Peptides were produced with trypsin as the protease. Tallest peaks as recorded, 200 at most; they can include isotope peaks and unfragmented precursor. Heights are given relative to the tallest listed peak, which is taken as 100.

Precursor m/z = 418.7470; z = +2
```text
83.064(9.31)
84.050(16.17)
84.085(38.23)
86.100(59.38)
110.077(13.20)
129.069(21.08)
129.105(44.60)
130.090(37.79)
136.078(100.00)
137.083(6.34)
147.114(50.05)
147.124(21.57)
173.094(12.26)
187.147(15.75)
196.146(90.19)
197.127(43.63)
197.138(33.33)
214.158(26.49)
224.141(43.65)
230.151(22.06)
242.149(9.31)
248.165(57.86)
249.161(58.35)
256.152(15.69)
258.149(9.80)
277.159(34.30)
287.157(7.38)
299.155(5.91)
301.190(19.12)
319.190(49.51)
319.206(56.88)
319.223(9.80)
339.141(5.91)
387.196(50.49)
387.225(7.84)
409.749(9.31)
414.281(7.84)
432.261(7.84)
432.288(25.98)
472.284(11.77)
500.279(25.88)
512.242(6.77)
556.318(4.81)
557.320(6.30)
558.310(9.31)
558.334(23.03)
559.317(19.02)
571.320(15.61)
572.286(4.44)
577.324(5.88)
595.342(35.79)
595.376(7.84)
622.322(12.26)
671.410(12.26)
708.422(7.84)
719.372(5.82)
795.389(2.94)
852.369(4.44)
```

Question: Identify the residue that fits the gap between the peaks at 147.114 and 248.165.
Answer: For a gap of 101.051, the match is threonine (T), with residue mass 101.048.

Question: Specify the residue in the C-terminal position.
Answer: It is lysine (K).

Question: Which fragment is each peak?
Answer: Y immonium = 136.08, y(2) = 248.17, b(3)-H2O = 387.20, y(1) = 147.11, b(2)-H2O = 224.14, y(5) = 595.34, a(2) = 214.16, y(4) = 432.29, b(4)-H2O = 500.28, y(2)-H2O = 230.15, y(3)-H2O = 301.19, b(5)-H2O = 571.32, b(2) = 242.15, parent-H2O++ = 409.75, y(6) = 708.42, Y immonium iso1 = 137.08, y(5)-H2O = 577.32

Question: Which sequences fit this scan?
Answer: QIYIATK [very likely, 95%]

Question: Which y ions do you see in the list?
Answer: y1, y2, y4, y5 and y6.

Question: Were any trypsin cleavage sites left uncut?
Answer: No missed sites.

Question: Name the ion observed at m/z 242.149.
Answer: At m/z 242.149: b(2), corresponding to the first 2 residues (QI), charge 1+.

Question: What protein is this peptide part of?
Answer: Ribonucleoside-diphosphate reductase (B0X56_07860, A0ABD6QVG6, Helicobacter pylori), residues 481 to 487 (not unique: other genes encoding it, 5).